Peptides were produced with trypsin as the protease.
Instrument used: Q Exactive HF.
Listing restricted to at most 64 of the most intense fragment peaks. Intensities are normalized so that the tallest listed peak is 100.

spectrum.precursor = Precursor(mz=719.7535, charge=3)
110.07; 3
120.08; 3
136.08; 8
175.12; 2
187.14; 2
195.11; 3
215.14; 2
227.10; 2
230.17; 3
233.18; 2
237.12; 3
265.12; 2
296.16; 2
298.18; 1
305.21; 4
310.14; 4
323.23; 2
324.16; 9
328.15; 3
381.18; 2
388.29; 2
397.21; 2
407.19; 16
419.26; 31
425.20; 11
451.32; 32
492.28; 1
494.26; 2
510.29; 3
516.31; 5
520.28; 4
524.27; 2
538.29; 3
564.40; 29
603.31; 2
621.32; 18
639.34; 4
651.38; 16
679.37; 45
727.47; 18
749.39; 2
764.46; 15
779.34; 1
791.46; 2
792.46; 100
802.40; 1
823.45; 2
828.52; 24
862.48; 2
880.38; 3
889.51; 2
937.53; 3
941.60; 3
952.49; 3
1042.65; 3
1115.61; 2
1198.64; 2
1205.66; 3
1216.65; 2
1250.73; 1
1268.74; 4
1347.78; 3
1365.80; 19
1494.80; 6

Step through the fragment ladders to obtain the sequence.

Charge 3+ and m/z 719.7535 put the neutral mass of the precursor at 2156.239 Da.

Here is the y series, read from the C-terminus and starting from water plus a proton (19.018):
y1 451.32: +432.30 = K(+304.21)
y2 564.40: +113.08 = L/I
y3 727.47: +163.07 = Y
y4 828.52: +101.05 = T
y5 941.60: +113.08 = L/I
y6 1042.65: +101.05 = T
y8 1268.74: +226.09 = a mass that would fit E + P
y9 1365.80: +97.06 = P
MH+ - last y ion: 791.45 = unidentified residues

For the b series, read from the N-terminus and start from a proton (1.007):
b1 419.26: +418.25 = N with the terminal +304.21
b2 516.31: +97.05 = P
b3 679.37: +163.06 = Y
b4 792.46: +113.09 = L/I
b5 889.51: +97.05 = P
b7 1115.61: +226.10 = a mass that would fit E + P
b8 1216.65: +101.04 = T

That gives (tmtpro)-NPYLP(226.10 Da)TLTYLK(tmtpro); these steps do not settle the rest. Any L could be I.

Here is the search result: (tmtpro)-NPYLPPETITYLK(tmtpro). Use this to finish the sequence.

Gap 226.10 -> PE (226.095)
Its calculated mass is 2156.238 Da, and the precursor gives 2156.239.

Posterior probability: 99%
Ions assigned: 451.32 [y1] | 564.40 [y2] | 727.47 [y3] | 828.52 [y4] | 941.60 [y5] | 1042.65 [y6] | 1268.74 [y8] | 1365.80 [y9] | 419.26 [b1] | 516.31 [b2] | 679.37 [b3] | 792.46 [b4] | 889.51 [b5] | 1115.61 [b7] | 1216.65 [b8] | 1250.73 [y8-H2O] | 1347.78 [y9-H2O] | 1198.64 [b8-H2O] | 651.38 [a3] | 764.46 [a4] | 187.14 [internal TI-CO] | 195.11 [internal PP] | 215.14 [internal TI] | 227.10 [internal PE] | 237.12 [internal TY-CO] | 265.12 [internal TY] | 310.14 [internal PET-H2O] | 324.16 [internal PPE] | 328.15 [internal PET] | 425.20 [internal PPET] | 538.29 [internal PPETI] | 639.34 [internal PPETIT] | 136.08 [imm Y] | 305.21 [whole tag]